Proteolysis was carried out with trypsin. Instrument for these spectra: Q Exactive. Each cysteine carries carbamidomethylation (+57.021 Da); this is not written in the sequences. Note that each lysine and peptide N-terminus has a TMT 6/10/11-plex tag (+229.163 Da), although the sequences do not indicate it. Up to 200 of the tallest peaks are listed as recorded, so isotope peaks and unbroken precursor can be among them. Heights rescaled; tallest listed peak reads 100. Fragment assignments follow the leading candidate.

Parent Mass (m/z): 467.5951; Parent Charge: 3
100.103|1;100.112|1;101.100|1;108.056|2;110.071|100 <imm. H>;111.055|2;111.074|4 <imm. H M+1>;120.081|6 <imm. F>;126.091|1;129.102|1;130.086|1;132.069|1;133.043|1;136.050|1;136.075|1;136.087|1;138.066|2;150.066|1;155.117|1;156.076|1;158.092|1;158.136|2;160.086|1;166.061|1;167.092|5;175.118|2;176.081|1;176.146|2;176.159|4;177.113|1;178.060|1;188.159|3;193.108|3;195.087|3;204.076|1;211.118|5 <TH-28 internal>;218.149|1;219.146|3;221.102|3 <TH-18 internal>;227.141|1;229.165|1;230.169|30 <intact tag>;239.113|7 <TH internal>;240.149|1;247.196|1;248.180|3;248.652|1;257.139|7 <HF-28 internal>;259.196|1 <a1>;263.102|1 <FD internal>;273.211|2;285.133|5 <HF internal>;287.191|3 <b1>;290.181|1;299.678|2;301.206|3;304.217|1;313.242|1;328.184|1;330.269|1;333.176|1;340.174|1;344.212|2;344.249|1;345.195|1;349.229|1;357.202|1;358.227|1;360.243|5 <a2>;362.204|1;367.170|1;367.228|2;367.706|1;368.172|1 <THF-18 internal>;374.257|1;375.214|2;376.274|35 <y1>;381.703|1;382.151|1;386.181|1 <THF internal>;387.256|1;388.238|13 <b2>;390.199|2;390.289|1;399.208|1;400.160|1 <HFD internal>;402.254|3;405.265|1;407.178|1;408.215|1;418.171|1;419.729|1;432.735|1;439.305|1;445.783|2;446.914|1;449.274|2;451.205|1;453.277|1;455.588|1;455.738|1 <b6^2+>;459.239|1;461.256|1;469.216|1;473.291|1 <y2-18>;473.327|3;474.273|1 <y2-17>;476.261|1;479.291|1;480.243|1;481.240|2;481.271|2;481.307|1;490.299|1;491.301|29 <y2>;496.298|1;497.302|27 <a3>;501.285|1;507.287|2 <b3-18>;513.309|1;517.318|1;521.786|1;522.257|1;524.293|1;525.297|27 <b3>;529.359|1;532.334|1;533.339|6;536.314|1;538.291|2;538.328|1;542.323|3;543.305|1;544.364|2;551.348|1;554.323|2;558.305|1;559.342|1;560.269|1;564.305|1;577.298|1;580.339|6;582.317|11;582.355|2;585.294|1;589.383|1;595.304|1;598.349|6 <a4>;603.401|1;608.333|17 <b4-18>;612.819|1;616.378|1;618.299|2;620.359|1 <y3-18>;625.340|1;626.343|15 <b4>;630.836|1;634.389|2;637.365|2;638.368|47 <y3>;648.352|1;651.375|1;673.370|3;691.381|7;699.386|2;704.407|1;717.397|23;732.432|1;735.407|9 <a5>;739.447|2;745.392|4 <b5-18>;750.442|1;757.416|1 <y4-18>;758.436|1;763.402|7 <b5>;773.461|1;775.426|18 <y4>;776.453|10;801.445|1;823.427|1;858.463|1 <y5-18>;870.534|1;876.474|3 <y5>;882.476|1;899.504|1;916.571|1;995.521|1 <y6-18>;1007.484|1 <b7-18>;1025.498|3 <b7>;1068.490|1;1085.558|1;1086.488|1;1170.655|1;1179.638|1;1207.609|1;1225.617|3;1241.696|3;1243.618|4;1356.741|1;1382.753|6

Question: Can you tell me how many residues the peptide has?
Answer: It has 8 residues.

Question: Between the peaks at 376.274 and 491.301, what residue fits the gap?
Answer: Delta = 115.027; match: aspartate (D) (residue mass 115.027).

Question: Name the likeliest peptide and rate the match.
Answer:
#1 GTHTHFDK | 99%

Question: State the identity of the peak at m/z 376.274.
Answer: At m/z 376.274: y1, corresponding to the last residue (K), charge 1+.

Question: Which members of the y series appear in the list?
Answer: y1, y2, y3, y4 and y5.

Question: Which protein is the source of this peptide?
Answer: Uncharacterized protein (NEMVEDRAFT_v1g236578, A7RRT7), residues 364 to 371.